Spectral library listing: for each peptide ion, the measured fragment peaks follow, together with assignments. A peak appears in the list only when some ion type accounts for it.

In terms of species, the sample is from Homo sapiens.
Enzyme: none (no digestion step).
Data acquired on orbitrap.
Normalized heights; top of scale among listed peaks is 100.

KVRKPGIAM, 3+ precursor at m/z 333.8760
70.066 = 15 <P immonium>
84.081 = 100 <K-NH3 immonium>
86.097 = 34 <L/I immonium>
104.053 = 65 <M immonium>
150.058 = 91 <y1>
221.095 = 13 <y2>
367.245 = 3 <b3-NH3>
381.264 = 3 <b7-H2O^2+>
384.270 = 4 <b3>
416.783 = 2 <b8-H2O^2+>
436.263 = 2 <y8^2+>
666.435 = 3 <b6>
751.526 = 40 <a7>
762.500 = 25 <b7-NH3>
779.525 = 20 <b7>
833.533 = 30 <b8-NH3>
850.561 = 56 <b8>
Conf.: 99%